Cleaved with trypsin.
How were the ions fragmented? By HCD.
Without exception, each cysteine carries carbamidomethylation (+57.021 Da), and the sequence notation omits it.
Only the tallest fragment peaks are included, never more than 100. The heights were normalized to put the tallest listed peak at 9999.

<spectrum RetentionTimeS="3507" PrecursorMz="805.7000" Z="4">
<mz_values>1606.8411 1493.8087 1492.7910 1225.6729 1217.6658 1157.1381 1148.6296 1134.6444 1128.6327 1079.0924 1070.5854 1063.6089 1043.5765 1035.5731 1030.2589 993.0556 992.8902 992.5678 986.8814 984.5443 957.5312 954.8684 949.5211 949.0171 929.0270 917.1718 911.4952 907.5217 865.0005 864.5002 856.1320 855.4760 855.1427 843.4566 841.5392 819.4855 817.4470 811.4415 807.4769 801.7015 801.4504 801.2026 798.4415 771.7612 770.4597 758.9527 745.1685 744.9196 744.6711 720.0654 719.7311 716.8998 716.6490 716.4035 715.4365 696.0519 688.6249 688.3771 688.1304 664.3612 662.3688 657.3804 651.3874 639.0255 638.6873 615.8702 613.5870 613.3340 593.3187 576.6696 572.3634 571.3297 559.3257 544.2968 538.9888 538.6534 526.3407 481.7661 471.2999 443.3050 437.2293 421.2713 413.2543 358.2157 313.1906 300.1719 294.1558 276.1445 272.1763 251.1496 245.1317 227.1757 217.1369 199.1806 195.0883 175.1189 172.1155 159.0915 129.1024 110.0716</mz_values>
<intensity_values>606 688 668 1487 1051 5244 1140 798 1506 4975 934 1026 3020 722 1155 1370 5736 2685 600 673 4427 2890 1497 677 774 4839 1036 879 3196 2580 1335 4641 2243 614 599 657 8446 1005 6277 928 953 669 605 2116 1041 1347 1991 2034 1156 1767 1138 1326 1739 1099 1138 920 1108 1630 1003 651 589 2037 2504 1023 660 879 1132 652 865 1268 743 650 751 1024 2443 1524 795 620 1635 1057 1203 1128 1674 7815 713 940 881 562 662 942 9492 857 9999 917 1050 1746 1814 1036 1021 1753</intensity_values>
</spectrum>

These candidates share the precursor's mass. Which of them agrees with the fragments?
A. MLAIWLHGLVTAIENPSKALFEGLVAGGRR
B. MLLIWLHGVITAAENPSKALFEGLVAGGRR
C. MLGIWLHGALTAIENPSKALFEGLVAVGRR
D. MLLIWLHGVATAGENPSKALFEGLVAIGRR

D, MLLIWLHGVATAGENPSKALFEGLVAIGRR. Number of matched b and y ions: 12 for A, 20 for B, 8 for C and 41 for D.

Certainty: 99%
Peak labels: 110.0716 = imm H, 159.0915 = imm W, 175.1189 = y1, 195.0883 = int(HG), 199.1806 = int(LL-CO), 217.1369 = a2, 227.1757 = int(LL), 245.1317 = b2, 251.1496 = int(LH), 272.1763 = int(IW-CO), 294.1558 = int(HGV), 300.1719 = int(IW), 358.2157 = b3, 413.2543 = int(LIW), 421.2713 = y8^2, 437.2293 = int(WLH), 443.3050 = a4, 471.2999 = b4, 526.3407 = int(LLIW), 538.6534 = y15^3, 538.9888 = y15^3 M+1, 559.3257 = y10^2, 572.3634 = y5, 576.6696 = y16^3, 615.8702 = y11^2, 638.6873 = y18^3, 639.0255 = y18^3 M+1, 651.3874 = y12^2, 657.3804 = b5, 662.3688 = y19^3, 696.0519 = y20^3, 715.4365 = y13^2, 716.4035 = y27^4, 716.6490 = y27^4 M+1, 716.8998 = y27^4 M+2, 719.7311 = y21^3, 720.0654 = y21^3 M+1, 744.6711 = y28^4, 744.9196 = y28^4 M+1, 745.1685 = y28^4 M+2, 758.9527 = y14^2, 770.4597 = b6, 771.7612 = y23^3, 801.2026 = precursor-H2O^4, 801.4504 = precursor-NH3^4, 801.7015 = precursor-NH3^4 M+1, 807.4769 = y15^2, 817.4470 = y24^3, 841.5392 = y8, 855.1427 = y25^3, 855.4760 = y25^3 M+1, 864.5002 = y16^2, 865.0005 = y16^2 M+1, 907.5217 = b7, 917.1718 = y26^3, 929.0270 = y17^2, 949.0171 = y18-NH3^2, 949.5211 = y18-NH3^2 M+1, 954.8684 = y27^3, 957.5312 = y18^2, 984.5443 = y19-NH3^2, 993.0556 = y19^2, 1030.2589 = y29^3, 1043.5765 = y20^2, 1063.6089 = b9, 1070.5854 = y21-NH3^2, 1079.0924 = y21^2, 1128.6327 = y22^2, 1134.6444 = b10, 1148.6296 = y23-NH3^2, 1157.1381 = y23^2, 1225.6729 = y24^2, 1492.7910 = b14, 1606.8411 = b15